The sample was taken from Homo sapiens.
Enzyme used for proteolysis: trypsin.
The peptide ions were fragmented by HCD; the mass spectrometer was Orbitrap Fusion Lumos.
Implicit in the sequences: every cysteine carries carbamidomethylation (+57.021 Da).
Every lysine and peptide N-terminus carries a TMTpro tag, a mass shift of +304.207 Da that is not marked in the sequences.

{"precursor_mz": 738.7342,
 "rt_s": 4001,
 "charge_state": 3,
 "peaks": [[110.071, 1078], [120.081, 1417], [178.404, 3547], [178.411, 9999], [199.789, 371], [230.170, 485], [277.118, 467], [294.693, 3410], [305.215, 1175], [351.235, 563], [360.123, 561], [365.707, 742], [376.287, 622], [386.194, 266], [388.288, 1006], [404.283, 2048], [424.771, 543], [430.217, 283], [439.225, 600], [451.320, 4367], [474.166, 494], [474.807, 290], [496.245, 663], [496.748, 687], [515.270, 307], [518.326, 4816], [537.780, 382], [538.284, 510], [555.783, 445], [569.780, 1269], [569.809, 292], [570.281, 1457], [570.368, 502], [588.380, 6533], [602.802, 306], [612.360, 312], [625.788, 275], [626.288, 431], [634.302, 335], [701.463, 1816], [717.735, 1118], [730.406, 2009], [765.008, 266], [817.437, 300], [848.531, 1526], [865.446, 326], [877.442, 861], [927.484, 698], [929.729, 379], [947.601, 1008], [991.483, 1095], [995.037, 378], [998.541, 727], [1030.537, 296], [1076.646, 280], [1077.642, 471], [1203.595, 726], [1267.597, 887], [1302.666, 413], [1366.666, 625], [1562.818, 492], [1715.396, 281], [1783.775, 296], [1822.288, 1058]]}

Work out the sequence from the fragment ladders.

The 3+ precursor at m/z 738.7342 corresponds to a neutral mass of 2213.181 Da.

We read the y series from the C-terminus, starting from water plus a proton (19.018):
y1 451.320: +432.302 = K(+304.21)
y2 588.380: +137.060 = H
y3 701.463: +113.083 = L/I
y4 848.531: +147.068 = F
y5 947.601: +99.070 = V
y6 1076.646: +129.045 = E
From the final y ion to the whole peptide (MH+): 1137.54 = residues not identified by this step

The b ladder begins at 1.007 (a proton) and is read from the N-terminus:
b1 404.283: +403.276 = V with the terminal +304.21
b2 518.326: +114.043 = N
b4 730.406: +212.080 = perhaps D + P (order unknown)
b5 877.442: +147.036 = M(+15.99)
b6 991.483: +114.041 = N
b8 1267.597: +276.114 = perhaps E + F (order unknown)
b9 1366.666: +99.069 = V

b 991.483 plus y 1076.646 differs from the neutral mass plus two protons by 147.07 = F

These steps get as far as VN<212.080>M[+15.9949]NFEVFLHK, leaving the gaps open. L stands for leucine or isoleucine, which have the same mass.

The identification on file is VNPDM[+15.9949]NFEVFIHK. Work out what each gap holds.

212.080: PD, 212.080 by calculation
Whole peptide: calculated 2213.180 Da, measured 2213.181.

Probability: 99%
Ion assignments:
* 110.071 = H immonium
* 120.081 = F immonium
* 277.118 = int FE
* 294.693 = y2++
* 305.215 = intact tag
* 351.235 = y3++
* 360.123 = int PDM[+15.9949]
* 376.287 = a1
* 404.283 = b1
* 424.771 = y4++
* 451.320 = y1
* 474.166 = int NPDM[+15.9949]
* 518.326 = b2
* 570.368 = y2-H2O
* 588.380 = y2
* 612.360 = y7++
* 701.463 = y3
* 730.406 = b4
* 848.531 = y4
* 877.442 = b5
* 927.484 = b6-CH4SO
* 947.601 = y5
* 991.483 = b6
* 1076.646 = y6
* 1203.595 = b8-CH4SO
* 1267.597 = b8
* 1302.666 = b9-CH4SO
* 1366.666 = b9
* 1562.818 = b11-CH4SO